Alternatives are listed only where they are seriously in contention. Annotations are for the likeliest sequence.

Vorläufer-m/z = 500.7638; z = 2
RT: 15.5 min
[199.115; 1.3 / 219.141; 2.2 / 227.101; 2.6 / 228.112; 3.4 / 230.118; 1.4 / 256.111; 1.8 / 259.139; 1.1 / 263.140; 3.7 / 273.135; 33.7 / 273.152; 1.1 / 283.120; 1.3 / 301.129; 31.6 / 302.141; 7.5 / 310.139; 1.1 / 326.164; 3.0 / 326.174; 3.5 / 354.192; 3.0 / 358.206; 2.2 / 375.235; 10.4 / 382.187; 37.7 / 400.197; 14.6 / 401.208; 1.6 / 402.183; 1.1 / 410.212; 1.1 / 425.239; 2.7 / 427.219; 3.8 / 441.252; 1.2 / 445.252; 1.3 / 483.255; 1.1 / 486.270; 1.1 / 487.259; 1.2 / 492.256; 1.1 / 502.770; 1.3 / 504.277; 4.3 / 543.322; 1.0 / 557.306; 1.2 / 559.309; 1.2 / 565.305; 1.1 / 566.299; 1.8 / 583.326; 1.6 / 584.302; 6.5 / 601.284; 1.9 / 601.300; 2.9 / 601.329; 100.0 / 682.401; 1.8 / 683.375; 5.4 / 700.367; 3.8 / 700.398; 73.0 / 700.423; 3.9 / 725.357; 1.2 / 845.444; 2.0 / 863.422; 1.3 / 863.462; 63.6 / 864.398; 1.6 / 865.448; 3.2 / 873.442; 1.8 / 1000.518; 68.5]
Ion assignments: 375.235 -> y3 +VTR | 504.277 -> y4 +E | 601.329 -> y5 +P | 700.398 -> y6 +V | 863.462 -> y7 +Y | 301.129 -> b2 +HY | 400.197 -> b3 +V | 725.357 -> b6 +PEV | 259.139 -> y2-NH3 | 358.206 -> y3-NH3 | 486.270 -> y4-H2O | 584.302 -> y5-NH3 | 683.375 -> y6-NH3 | 845.444 -> y7-H2O | 283.120 -> b2-H2O | 382.187 -> b3-H2O | 273.135 -> a2 | 1000.518 -> precursor | 227.101 -> PE internal | 263.140 -> YV internal | 425.239 -> VPEV internal | 427.219 -> PEVT internal
Likeliest peptide: HYVPEVTR, probability 99%
Molecular formula: C45H69N13O13
Calculated monoisotopic mass: 999.5138 Da
Share of listed intensity explained: 87%
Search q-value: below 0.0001
Order not shown by the fragments: T7-R8

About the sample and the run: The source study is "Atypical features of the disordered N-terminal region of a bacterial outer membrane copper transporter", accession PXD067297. Sample: Caulobacter vibrioides NA1000. Experimental condition: strain: NA1000; medium: PYE. Digestion: trypsin. The instrument was timsTOF Pro.